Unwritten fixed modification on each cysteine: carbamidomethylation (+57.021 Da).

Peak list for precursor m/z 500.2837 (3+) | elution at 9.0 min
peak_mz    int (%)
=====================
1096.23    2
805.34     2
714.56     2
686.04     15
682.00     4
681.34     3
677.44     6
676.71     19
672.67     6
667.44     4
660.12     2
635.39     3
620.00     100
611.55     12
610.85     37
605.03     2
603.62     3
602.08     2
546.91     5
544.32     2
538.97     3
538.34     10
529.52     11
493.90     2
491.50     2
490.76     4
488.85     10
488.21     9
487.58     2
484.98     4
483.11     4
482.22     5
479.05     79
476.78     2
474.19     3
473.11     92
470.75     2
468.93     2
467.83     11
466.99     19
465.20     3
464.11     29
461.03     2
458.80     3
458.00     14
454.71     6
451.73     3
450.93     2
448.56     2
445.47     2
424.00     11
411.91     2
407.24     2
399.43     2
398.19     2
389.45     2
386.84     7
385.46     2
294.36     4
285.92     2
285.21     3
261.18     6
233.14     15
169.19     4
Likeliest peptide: M(ox)IYASSKDAIKKK
Estimated confidence: very likely, 95%
Alternative assignments: -
Mods: oxidation on M1
Elemental formula: C66H115N17O20S
Calculated mass: 1497.8225 Da
Share of listed intensity explained: 34%
Bonds covered: 3 of 12
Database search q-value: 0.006
Peak assignments:
294.36	y5^2+
538.34	y10^2+
620.00	y11^2+
261.18	b2
424.00	b3
529.52	y10-H2O^2+
610.85	y11-H2O^2+
233.14	a2
676.71	y12^2+ or b12^2+

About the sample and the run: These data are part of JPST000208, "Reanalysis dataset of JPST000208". The sample derives from Homo sapiens. Conditions of this sample: material: cultured cells; health: colorectal cancer; mixed cell lines: SW480 (non-metastatic) and SW620 (metastatic). Proteolysis: trypsin. Acquisition instrument: LTQ Orbitrap Velos. The fragment scans are low resolution (about ±0.5 m/z).